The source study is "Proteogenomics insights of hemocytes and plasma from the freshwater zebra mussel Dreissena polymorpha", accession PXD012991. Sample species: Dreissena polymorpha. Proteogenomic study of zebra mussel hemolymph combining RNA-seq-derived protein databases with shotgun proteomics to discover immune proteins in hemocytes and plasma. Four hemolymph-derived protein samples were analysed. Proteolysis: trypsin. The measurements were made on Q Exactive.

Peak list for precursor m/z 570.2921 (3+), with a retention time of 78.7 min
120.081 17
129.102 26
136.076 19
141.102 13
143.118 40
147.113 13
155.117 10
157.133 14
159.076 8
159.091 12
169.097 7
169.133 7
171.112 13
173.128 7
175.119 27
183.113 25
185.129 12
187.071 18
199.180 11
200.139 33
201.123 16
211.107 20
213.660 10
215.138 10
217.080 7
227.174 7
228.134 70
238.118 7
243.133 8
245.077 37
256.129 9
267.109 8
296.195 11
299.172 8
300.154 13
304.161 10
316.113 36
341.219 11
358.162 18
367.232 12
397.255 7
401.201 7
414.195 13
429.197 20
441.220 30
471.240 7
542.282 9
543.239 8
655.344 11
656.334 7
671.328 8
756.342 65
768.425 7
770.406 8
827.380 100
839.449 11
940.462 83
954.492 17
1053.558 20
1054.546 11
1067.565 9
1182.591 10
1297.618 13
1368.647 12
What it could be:
* INLADEILAWEHER (0.99)
Mods: none
Monoisotopic mass: 1707.8580 Da
Mass error: -2.1 ppm
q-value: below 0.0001
Protein match: BOS complex subunit NCLN (DPMN_110669, A0A9D4QNA9)
Stretches of unproven order: I1-N2, W10-E11
Assignments: 157.133 is int LA-CO; 159.076 is int AD-CO; 159.091 is immonium W; 175.119 is y1; 185.129 is int LA; 187.071 is int AD; 199.180 is int IL-CO; 200.139 is a2; 211.107 is b2-NH3; 215.138 is int EI-CO; 217.080 is int DE-CO; 227.174 is int IL; 228.134 is b2; 243.133 is int EI; 245.077 is int DE; 267.109 is int EH; 299.172 is int NLA; 300.154 is int LAD; 304.161 is y2; 316.113 is int ADE; 341.219 is b3; 358.162 is int DEI; 414.195 is y6++; 429.197 is int LADE; 441.220 is y3; 756.342 is y5; 827.380 is y6; 940.462 is y7; 1053.558 is y8; 1182.591 is y9; 1297.618 is y10; 1368.647 is y11